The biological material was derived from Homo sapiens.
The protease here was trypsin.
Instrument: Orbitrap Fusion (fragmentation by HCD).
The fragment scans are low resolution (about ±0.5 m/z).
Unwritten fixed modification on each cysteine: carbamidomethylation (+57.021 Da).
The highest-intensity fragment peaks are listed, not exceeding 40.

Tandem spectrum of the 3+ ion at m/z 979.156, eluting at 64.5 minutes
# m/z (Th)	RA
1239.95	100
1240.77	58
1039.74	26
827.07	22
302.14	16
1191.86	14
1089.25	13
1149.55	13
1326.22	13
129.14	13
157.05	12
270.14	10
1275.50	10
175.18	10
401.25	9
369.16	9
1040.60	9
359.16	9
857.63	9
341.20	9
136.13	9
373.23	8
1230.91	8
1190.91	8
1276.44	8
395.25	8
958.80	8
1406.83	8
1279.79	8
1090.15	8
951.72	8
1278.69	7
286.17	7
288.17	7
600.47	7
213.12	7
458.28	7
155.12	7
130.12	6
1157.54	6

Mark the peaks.
1239.95 y20++ | 1039.74 y16++ or b18++ | 827.07 y20+++ | 1089.25 y17++ | 1149.55 y9+ | 129.14 a2+ | 157.05 b2+ | 270.14 y2-H2O+ | 1275.50 y21++ | 175.18 y1+ | 401.25 y3+ | 369.16 b4-H2O+ | 359.16 a4+ | 857.63 y7+ | 136.13 imm(Y) | 1190.91 y19++ | 1406.83 y11+ | 1278.69 y10+ | 286.17 b3+ | 288.17 y2+ | 600.47 y5+ | 458.28 b5+

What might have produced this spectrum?
VGETAPGFVYSEYEKEYEKEQALIR
ID confidence: 0.99
Alternative assignments: -